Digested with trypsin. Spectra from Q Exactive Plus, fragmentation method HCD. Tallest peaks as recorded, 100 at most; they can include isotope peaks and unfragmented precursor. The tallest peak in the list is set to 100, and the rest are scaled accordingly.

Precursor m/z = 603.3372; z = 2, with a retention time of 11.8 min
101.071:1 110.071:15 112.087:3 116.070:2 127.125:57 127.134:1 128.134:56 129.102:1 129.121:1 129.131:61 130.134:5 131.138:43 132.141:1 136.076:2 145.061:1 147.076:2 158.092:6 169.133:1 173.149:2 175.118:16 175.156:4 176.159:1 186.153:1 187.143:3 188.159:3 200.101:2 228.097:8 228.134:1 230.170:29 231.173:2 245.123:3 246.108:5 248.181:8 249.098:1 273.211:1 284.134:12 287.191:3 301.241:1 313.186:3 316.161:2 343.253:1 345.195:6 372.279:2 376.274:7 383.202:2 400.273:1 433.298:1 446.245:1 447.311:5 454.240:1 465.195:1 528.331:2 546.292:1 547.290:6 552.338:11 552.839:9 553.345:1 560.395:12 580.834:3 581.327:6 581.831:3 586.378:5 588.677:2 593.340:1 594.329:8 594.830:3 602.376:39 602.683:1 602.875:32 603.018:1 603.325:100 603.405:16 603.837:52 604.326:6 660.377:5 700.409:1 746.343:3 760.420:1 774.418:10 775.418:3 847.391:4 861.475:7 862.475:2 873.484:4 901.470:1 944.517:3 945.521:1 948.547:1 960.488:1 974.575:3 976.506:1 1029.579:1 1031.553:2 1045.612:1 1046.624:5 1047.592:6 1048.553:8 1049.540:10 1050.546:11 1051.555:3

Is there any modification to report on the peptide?
Yes. Present: a TMT 6/10/11-plex tag on the N-terminus.

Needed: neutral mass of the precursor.
By the relation M = (m/z − 1.00728) × 2, M is 1204.660 Da.

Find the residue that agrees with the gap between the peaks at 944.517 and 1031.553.
Subtraction gives 87.036, which matches the residue mass of serine (S) (87.032).

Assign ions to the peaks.
  175.118 y1 +R
  546.292 y5
  760.420 y7 +TI
  861.475 y8 +T
  345.195 b1 +[+229.1629]-D
  446.245 b2 +T
  547.290 b3 +T
  660.377 b4 +I
  774.418 b5 +N
  873.484 b6 +V
  944.517 b7 +A
  1031.553 b8 +S
  158.092 y1-17
  245.123 y2-17
  316.161 y3-17
  594.329 precursor-18^2
  112.087 immonium R-17
  230.170 intact tag
  127.125 tag reporter
  127.134 tag reporter
  128.134 tag reporter
  129.131 tag reporter
  130.134 tag reporter
  131.138 tag reporter
  132.141 tag reporter isotope
  231.173 intact tag isotope
  594.830 precursor-18^2 isotope
  775.418 b5 isotope
  862.475 y8 isotope
  945.521 b7 isotope

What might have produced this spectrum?
- [+229.1629]-DTTINVASR (0.99)

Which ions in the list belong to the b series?
b1, b2, b3, b4, b5, b6, b7 and b8.

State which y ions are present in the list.
y1, y5, y7 and y8.

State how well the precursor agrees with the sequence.
Error in ppm: -1.3 (calculated m/z 603.3380).